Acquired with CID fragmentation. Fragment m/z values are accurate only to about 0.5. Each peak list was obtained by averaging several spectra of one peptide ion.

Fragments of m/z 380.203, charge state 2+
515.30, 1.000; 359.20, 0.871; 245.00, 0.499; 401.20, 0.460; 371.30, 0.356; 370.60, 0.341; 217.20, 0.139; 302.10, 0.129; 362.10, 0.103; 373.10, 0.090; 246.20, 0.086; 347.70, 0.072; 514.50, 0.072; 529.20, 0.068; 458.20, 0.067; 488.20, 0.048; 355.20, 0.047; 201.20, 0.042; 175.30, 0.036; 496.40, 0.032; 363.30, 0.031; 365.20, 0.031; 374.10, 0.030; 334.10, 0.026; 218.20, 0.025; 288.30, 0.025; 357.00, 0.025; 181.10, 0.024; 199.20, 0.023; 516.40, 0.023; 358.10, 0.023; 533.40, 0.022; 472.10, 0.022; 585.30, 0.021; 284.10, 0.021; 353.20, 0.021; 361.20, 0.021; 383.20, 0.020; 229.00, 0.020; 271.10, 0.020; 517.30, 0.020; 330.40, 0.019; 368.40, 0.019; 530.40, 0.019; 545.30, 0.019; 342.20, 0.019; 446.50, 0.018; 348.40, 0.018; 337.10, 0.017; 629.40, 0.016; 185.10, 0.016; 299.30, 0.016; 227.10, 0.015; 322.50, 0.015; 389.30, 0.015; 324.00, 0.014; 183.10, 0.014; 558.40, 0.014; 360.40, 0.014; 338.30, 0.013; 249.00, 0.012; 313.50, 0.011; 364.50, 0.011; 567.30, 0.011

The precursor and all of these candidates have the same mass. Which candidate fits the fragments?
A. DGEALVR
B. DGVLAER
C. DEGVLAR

Pick C, DEGVLAR.

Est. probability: 0.99
Marked peaks: a2 at 217.20, b2 at 245.00, y2 at 246.20, b3-H2O at 284.10, b3 at 302.10, y3 at 359.20, y3 isotope at 360.40, prec-H2O^2 at 371.30, a4 at 373.10, b4-H2O at 383.20, b4 at 401.20, y5 at 515.30, y5 isotope at 516.40, b6 at 585.30